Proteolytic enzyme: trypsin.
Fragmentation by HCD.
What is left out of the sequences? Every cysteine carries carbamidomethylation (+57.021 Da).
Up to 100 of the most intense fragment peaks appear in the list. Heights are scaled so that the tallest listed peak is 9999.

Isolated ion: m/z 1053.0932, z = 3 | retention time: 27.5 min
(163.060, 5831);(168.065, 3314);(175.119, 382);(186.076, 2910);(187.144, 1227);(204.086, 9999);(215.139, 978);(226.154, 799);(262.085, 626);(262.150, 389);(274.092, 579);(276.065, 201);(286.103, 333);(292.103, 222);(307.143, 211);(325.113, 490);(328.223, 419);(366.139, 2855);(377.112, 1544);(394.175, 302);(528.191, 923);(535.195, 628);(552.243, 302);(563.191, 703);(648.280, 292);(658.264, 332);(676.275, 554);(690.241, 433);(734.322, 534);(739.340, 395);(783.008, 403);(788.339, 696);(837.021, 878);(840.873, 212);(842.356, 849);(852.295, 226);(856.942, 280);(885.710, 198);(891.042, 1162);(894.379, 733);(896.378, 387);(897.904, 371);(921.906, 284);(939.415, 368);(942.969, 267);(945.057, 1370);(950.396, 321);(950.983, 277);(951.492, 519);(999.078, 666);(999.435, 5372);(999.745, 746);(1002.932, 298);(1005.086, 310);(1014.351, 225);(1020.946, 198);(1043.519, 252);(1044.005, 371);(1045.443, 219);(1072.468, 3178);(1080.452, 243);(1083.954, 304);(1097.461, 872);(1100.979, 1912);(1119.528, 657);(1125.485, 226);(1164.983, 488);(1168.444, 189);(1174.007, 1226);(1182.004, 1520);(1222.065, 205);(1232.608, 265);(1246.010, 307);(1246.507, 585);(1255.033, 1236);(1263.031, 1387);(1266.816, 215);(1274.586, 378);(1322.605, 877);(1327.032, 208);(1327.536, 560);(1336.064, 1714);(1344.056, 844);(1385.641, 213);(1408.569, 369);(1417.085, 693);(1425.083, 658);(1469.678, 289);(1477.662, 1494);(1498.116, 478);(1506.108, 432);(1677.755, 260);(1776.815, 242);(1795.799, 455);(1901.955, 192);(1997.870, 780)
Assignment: TCDWLPKPNMSASCK carrying about 1362 Da of N-glycan of unsettled composition
Confidence: highly likely
Neutral mass: 3156.258 Da
Explained peaks:
- 168.065: ox HexNAc-2H2O
- 186.076: ox HexNAc-H2O
- 204.086: ox HexNAc
- 226.154: int(PK)
- 262.085: b2
- 276.065: int(CD)
- 307.143: y2
- 366.139: ox HexHexNAc
- 377.112: b3
- 394.175: y3
- 528.191: ox Hex2HexNAc
- 535.195: a4
- 552.243: y5
- 563.191: b4
- 648.280: a5
- 658.264: b5-H2O
- 676.275: b5
- 734.322: Y2 3+
- 783.008: Y2+Fuc 3+
- 788.339: Y3 3+
- 842.356: Y4 3+
- 894.379: y8
- 896.378: Y5 3+
- 897.904: Y0 2+
- 999.435: Y1 2+
- 1072.468: Y1+Fuc 2+
- 1100.979: Y2 2+
- 1119.528: y10
- 1174.007: Y2+Fuc 2+
- 1182.004: Y3 2+
- 1232.608: y11
- 1263.031: Y4 2+
- 1344.056: Y5 2+
- 1997.870: Y1